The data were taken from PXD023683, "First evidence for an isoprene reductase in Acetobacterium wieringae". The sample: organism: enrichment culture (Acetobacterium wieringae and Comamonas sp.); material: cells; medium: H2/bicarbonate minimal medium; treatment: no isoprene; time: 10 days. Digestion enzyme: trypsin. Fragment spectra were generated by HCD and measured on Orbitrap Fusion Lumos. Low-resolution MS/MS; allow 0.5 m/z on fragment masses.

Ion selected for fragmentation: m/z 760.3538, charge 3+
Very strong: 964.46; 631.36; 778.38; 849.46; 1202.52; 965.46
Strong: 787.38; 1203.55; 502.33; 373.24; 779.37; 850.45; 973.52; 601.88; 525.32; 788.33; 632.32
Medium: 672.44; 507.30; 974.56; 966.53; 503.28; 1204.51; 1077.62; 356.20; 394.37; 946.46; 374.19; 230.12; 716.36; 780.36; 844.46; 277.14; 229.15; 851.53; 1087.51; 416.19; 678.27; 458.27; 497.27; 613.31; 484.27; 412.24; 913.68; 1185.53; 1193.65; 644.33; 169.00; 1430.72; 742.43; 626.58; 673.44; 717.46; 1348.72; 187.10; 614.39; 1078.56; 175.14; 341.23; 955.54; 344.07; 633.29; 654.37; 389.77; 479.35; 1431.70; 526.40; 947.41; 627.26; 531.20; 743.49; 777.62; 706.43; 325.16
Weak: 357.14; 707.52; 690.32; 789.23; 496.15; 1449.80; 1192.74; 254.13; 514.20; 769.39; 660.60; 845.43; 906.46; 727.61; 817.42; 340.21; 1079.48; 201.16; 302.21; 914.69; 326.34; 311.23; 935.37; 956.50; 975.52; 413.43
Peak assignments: y1 +R 175.14, y3 +PT 373.24, y4 +E 502.33, y5 +E 631.36, y6 +F 778.38, y6^2+ 389.77, y7 +A 849.46, y8 +D 964.46, y9 +L 1077.62, b4 325.16, b5 +S 412.24, b6 +I 525.32, b7 +F 672.44, b8 +D 787.38, b9 +G 844.46, b10 +E 973.52, b11 +N 1087.51, b12 +D 1202.52, b12^2+ 601.88, b14 +LD 1430.72, y3-17 356.20, y4-18 484.27, y5-18 613.31, y8-18 946.46, b6-18 507.30, b8-18 769.39, b12-17 1185.53, b8^2+ or b5-18 394.37, y3 13C 374.19, y4 13C 503.28, b6 13C 526.40, y5 13C 632.32, b7 13C 673.44, y6 13C 779.37, b8 13C 788.33, b9 13C 845.43, y7 13C 850.45, y8 13C 965.46, b10 13C 974.56, y9 13C 1078.56, b12 13C 1203.55, b14 13C 1431.70
Possible peptides:
1) APVGSIFDGENDLDAFEEPTR (very strong, 98%)
PTMs: none
Formula: C99H147N25O37
Calculated monoisotopic mass: 2278.0390 Da
Precursor error: +0.3 ppm
Backbone bonds with an ion: 16 of 20
Measured neutral mass: 2278.040 Da
Order not fixed by the main ion series: A1-G4, P19-T20